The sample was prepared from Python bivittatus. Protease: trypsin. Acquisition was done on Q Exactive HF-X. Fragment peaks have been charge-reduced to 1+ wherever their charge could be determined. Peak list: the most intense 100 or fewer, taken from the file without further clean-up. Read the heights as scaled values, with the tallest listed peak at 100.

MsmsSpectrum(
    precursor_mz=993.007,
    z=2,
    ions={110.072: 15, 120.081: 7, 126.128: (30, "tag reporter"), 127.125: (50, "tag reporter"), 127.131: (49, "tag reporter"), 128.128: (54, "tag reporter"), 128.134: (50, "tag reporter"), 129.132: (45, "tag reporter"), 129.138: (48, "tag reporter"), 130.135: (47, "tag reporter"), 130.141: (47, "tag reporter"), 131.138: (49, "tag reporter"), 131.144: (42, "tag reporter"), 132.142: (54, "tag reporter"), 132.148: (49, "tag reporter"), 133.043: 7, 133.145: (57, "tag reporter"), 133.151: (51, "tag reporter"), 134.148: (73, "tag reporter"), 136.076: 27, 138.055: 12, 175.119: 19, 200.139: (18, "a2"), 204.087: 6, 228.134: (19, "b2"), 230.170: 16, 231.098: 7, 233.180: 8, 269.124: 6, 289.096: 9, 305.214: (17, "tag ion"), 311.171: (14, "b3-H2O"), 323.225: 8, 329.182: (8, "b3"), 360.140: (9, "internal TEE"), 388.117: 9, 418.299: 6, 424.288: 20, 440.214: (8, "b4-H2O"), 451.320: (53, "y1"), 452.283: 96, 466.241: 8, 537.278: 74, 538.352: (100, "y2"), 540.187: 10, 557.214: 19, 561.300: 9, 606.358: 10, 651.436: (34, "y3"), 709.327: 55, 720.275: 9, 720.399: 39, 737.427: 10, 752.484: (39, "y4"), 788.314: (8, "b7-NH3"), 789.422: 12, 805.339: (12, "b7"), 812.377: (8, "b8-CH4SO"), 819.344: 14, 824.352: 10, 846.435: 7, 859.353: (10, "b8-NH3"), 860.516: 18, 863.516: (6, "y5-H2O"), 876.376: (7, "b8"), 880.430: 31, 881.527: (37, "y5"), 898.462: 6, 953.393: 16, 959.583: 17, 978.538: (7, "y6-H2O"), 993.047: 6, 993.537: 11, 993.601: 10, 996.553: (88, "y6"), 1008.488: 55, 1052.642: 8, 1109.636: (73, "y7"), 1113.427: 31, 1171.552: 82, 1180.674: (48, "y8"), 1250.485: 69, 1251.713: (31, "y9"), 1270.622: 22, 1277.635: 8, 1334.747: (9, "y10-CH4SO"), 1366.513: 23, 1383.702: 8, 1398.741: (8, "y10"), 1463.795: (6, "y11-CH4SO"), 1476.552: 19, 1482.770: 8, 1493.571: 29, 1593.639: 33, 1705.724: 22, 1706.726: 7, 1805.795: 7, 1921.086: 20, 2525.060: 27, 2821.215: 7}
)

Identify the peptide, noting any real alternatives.
NLTEEM(+15.99)AALDETISK(+304.21)
Chance of being right: 99%
Next best: nothing close

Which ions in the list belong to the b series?
b2, b3, b7 and b8.